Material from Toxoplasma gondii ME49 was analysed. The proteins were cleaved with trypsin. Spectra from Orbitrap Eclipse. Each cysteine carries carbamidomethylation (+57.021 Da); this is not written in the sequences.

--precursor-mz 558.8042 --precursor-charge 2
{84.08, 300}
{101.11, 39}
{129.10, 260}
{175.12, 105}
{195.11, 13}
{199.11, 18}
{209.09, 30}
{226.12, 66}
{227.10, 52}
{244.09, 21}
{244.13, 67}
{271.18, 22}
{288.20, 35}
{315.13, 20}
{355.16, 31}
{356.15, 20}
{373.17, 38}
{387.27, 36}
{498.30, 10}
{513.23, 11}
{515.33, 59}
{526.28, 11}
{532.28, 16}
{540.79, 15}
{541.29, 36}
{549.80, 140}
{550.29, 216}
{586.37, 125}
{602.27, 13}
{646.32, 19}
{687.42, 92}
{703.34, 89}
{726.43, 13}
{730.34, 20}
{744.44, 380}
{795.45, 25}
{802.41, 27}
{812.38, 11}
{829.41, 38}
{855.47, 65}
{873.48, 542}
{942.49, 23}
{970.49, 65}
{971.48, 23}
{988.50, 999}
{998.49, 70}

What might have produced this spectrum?
KDEGTAQVIR [0.99]

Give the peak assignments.
84.08 → imm(K-NH3)
101.11 → a1
175.12 → y1
226.12 → b2-H2O
227.10 → b2-NH3
244.13 → b2
271.18 → y2-NH3
288.20 → y2
355.16 → b3-H2O
356.15 → b3-NH3
373.17 → b3
387.27 → y3
498.30 → y4-NH3
513.23 → b5-H2O
515.33 → y4
549.80 → precursor-H2O++
550.29 → precursor-NH3++
586.37 → y5
687.42 → y6
726.43 → y7-H2O
730.34 → b7
744.44 → y7
812.38 → b8-NH3
829.41 → b8
855.47 → y8-H2O
873.48 → y8
942.49 → b9
970.49 → y9-H2O
971.48 → y9-NH3
988.50 → y9

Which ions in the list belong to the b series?
b2, b3, b7, b8 and b9.

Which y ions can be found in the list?
y1, y2, y3, y4, y5, y6, y7, y8 and y9.

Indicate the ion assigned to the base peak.
That peak, m/z 988.50, is y9: the last 9 residues (DEGTAQVIR), charge 1+.

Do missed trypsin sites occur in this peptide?
Missed after K1; count 1.